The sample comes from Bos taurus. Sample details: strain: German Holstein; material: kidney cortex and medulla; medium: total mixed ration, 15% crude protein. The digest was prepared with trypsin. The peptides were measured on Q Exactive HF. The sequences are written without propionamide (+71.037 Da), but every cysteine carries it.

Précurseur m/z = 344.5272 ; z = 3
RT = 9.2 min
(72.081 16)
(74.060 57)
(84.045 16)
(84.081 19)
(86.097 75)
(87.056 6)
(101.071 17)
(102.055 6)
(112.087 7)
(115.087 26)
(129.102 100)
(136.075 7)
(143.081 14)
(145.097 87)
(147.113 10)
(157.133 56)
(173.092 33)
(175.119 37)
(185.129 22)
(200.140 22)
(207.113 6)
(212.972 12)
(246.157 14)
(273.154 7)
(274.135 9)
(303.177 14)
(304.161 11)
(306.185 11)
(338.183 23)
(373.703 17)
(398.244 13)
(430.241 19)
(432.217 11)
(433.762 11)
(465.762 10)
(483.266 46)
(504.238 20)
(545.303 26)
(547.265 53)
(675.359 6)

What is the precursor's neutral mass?
First m/z − 1.00728, then × 3: 1030.560 Da.

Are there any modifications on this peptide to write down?
Yes, record oxidation on M8.

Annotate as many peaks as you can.
74.060 a1
84.045 Q-NH3 immonium
84.081 K-NH3 immonium
86.097 L/I immonium
101.071 Q immonium
112.087 R-NH3 immonium
145.097 a2
157.133 internal AL-CO
173.092 b2
175.119 y1
185.129 internal AL
200.140 internal AK
274.135 y4^2
306.185 y5-CH4SO^2
338.183 y5^2
373.703 y6^2
398.244 y7-CH4SO^2
430.241 y7^2
433.762 y8-CH4SO^2
465.762 y8^2
483.266 y4-CH4SO
547.265 y4
675.359 y5

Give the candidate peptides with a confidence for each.
TALAKPQM[+15.9949]R
Match probability: 0.98
Lower-ranked matches: n/a

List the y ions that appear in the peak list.
y1, y4, y5, y6, y7 and y8.